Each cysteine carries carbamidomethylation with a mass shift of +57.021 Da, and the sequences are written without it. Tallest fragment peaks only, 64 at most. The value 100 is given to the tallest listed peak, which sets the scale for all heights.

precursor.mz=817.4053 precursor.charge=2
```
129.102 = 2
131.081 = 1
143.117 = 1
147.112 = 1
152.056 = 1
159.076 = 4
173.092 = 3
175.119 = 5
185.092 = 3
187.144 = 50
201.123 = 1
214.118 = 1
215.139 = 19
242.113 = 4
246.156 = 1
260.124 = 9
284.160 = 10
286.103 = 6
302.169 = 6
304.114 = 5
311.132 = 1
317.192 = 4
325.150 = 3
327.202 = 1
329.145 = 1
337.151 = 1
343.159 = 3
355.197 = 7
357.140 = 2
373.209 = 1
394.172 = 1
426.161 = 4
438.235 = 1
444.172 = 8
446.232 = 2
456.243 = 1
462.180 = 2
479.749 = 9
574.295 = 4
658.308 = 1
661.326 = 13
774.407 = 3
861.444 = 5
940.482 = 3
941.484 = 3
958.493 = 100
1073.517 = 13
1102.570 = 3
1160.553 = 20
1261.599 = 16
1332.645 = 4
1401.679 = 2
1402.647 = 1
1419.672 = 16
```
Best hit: TISATSDPSLSQEAAR, 99%
Molecular formula: C66H112N20O28
Monoisotopic mass: 1632.7955 Da
Mass error: +0.3 ppm
Matched intensity: 91%
Bond coverage: 14 of 15
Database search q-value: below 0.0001
Protein: Uncharacterized protein (PANT1444_LOCUS20077, A0A7S0I3B6)
Taxon: Phaeocystis antarctica
Fragment annotation: 131.08: int SA-CO, 159.08: int SA, 173.09: int AT, 175.12: y1, 185.09: int PS, 187.14: a2, 201.12: int IS, 215.14: b2, 242.11: int SAT-H2O, 246.16: y2, 260.12: int SAT, 284.16: b3-H2O, 286.10: int TSD-H2O, 302.17: b3, 304.11: int TSD, 311.13: int QEA-H2O, 317.19: y3, 329.15: int QEA, 355.20: b4-H2O, 373.21: b4, 446.23: y4, 456.24: b5-H2O, 479.75: y9^2, 574.30: y5, 658.31: b7-H2O, 661.33: y6, 774.41: y7, 861.44: y8, 940.48: y9-H2O, 941.48: y9-H2O iso1, 958.49: y9, 1073.52: y10, 1160.55: y11, 1261.60: y12, 1332.65: y13, 1401.68: y14-H2O, 1402.65: y14-NH3, 1419.67: y14

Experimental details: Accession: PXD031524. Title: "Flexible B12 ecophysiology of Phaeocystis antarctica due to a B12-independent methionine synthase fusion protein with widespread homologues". The sample was sourced from Phaeocystis antarctica. Proteins were subjected to digestion with trypsin. Instrument of acquisition: Q Exactive.